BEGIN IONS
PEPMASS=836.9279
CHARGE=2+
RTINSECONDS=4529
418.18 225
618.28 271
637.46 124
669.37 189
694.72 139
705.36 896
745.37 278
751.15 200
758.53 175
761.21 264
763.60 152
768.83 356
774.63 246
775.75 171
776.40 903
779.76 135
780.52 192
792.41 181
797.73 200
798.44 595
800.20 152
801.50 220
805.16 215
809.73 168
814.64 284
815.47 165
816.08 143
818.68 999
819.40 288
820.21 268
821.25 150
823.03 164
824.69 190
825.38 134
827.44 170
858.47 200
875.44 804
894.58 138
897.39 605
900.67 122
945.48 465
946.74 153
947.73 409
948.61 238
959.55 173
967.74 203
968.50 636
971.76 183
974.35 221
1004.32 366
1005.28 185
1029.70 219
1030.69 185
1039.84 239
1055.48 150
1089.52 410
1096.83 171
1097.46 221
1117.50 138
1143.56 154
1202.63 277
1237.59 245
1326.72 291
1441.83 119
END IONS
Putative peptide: GVQDALDVVASTVADGR
Confidence: confident, 99%
Modified residues: none; Monoisotopic mass: 1671.8428 Da; Matched intensity: 39%; Backbone bonds with an ion: 10 of 16; Protein match: Thermosome subunit 2 (cct2, O30560); Location: 391-407; Neutral mass: 1671.841 Da; Stretches of unproven order: G1-D4, D7-V8, T12-V13, G16-R17
Assignments:
418.18,y4
618.28,y6
637.46,y13(2+)
705.36,y7
776.40,y8
798.44,b8
858.47,y9-NH3
875.44,y9
897.39,b9
968.50,b10
1055.48,b11
1089.52,y11
1202.63,y12
1237.59,b13-H2O
1326.72,b14
1441.83,b15

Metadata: Origin (species): Haloferax volcanii. Sample conditions: strain: H66; genotype: wild type; material: cells; extract: cytosolic fraction; medium: Hv-Ca medium with uracil; time: exponential phase (OD650 0.6-0.74). The digestion used trypsin. MS2 spectra: CID, acquired on LTQ Orbitrap Velos. Low-resolution MS/MS; allow 0.5 m/z on fragment masses.